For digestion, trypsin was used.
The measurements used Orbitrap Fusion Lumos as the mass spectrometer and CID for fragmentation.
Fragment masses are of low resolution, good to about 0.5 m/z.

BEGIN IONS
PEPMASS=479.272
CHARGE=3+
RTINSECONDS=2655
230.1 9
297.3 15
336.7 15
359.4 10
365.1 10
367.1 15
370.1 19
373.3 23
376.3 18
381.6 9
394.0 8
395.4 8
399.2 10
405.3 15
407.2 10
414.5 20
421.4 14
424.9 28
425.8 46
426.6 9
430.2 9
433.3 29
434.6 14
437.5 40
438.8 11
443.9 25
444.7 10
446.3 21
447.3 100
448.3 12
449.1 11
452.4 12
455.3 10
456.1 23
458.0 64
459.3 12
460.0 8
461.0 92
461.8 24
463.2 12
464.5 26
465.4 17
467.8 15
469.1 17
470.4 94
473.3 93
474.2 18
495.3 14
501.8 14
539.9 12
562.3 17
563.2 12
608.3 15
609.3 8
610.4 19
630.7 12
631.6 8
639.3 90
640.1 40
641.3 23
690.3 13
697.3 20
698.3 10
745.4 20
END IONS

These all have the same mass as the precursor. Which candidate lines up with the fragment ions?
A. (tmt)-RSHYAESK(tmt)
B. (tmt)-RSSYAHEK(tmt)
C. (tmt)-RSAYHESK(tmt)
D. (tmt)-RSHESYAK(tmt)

Candidate D: (tmt)-RSHESYAK(tmt). Ion types: b and y; matched: 4 for A, 3 for B, 5 for C and 7 for D.

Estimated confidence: fairly high
What each peak is: b4++ = 370.1; y1 = 376.3; y2-NH3 = 430.2; y2 = 447.3; y2 isotope = 448.3; b2-H2O = 455.3; b2 = 473.3; b2 isotope = 474.2; b6++ = 495.3; y3 or b3 = 610.4; y4 = 697.3; y4 isotope = 698.3